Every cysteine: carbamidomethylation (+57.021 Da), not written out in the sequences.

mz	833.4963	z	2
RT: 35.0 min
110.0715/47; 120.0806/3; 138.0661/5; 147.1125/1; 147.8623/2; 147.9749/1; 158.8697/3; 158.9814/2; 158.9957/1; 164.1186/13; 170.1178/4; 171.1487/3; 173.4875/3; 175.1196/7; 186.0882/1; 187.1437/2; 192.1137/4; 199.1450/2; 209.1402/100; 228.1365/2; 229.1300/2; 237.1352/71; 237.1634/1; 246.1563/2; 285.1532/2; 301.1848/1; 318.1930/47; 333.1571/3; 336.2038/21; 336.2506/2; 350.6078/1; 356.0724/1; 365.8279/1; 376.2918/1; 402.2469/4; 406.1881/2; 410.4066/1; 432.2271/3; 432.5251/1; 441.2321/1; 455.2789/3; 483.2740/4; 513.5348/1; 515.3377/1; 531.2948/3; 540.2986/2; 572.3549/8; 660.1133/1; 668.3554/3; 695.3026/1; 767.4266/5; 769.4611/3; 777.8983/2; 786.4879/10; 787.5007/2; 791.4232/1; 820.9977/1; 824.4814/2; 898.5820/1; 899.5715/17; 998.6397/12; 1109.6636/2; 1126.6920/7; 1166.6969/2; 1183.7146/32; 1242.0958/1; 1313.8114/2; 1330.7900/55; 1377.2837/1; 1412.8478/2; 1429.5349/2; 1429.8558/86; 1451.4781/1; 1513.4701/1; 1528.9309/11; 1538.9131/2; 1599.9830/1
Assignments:
* 175.12 = y1
* 246.16 = y2
* 402.25 = y4
* 515.34 = y5
* 572.35 = y6
* 786.49 = y7
* 899.57 = y8
* 998.64 = y9
* 1126.69 = y10
* 1183.71 = y11
* 1330.79 = y12
* 1429.86 = y13
* 1528.93 = y14
* 237.14 = b2
* 336.20 = b3
* 483.27 = b4
* 540.30 = b5
* 668.36 = b6
* 767.43 = b7
* 229.13 = y2-NH3
* 769.46 = y7-NH3
* 1109.66 = y10-NH3
* 1166.70 = y11-NH3
* 1412.85 = y13-NH3
* 318.19 = b3-H2O
* 209.14 = a2
* 455.28 = a4
* 824.48 = precursor-H2O^2
* 171.15 = int. VV-CO
* 186.09 = int. GQ
* 199.15 = int. VV
* 228.14 = int. QV
* 333.16 = int. FGQ
* 432.23 = int. VFGQ
* 110.07 = H immonium
* 120.08 = F immonium
Rank 1: HVVFGQVIK[hydroxyisobutyryl]GLGVAR
Match probability: 90%
Other possibilities: nothing close
Modified residues: hydroxyisobutyrylation on K9 | Formula: C77H128N22O19 | Theoretical neutral mass: 1664.9726 Da | Error: +3.3 ppm | Share of listed intensity explained: 88% | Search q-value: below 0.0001 | Source protein: Peptidyl-prolyl cis-trans isomerase D (Ppid, Q9CR16)

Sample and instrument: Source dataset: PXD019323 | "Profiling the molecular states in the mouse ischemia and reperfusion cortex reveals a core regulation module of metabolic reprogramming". The biological material was derived from Mus musculus. Digested with trypsin. Fragment spectra were generated by HCD and measured on Q Exactive Plus.